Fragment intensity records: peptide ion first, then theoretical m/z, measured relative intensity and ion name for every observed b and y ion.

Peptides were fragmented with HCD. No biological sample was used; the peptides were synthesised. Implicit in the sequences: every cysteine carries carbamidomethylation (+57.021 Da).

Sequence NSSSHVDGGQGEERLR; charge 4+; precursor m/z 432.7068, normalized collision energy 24
175.119 : 20 [y(1)]
202.082 : 80 [b(2)]
222.656 : 10 [y(3)^2]
287.177 : 100 [y(4)^2]
296.495 : 30 [y(7)^3]
315.502 : 20 [y(8)^3]
334.509 : 20 [y(9)^3]
380.209 : 350 [y(6)^2]
405.874 : 40 [y(11)^3]
444.238 : 120 [y(7)^2]
451.560 : 190 [y(12)^3]
472.749 : 50 [y(8)^2]
480.571 : 380 [y(13)^3]
501.260 : 280 [y(9)^2]
509.582 : 889 [y(14)^3]
538.592 : 999 [y(15)^3]
558.773 : 380 [y(10)^2]
608.307 : 180 [y(11)^2]
676.837 : 30 [y(12)^2]
720.353 : 20 [y(13)^2]

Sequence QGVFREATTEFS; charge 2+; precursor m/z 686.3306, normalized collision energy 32
106.050 : 110 [y(1)]
186.087 : 110 [b(2)]
253.118 : 759 [y(2)]
285.156 : 110 [b(3)]
382.161 : 30 [y(3)]
394.706 : 30 [b(7)^2]
445.230 : 50 [b(8)^2]
495.754 : 40 [b(9)^2]
560.275 : 80 [b(10)^2]
588.325 : 50 [b(5)]
633.809 : 20 [b(11)^2]
717.368 : 40 [b(6)]
788.405 : 140 [b(7)]
889.453 : 190 [b(8)]
940.437 : 60 [y(8)]
990.500 : 250 [b(9)]
1087.505 : 130 [y(9)]
1119.543 : 999 [b(10)]
1186.574 : 30 [y(10)]
1243.595 : 50 [y(11)]

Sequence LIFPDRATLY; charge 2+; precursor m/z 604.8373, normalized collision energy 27
182.081 : 260 [y(1)]
227.175 : 999 [b(2)]
295.165 : 90 [y(2)]
374.244 : 110 [b(3)]
418.219 : 260 [y(7)^2]
457.758 : 20 [b(8)^2]
491.753 : 649 [y(8)^2]
623.351 : 30 [y(5)]
738.378 : 40 [y(6)]
835.431 : 749 [y(7)]
914.509 : 60 [b(8)]
982.499 : 659 [y(8)]
1027.594 : 70 [b(9)]
1095.583 : 30 [y(9)]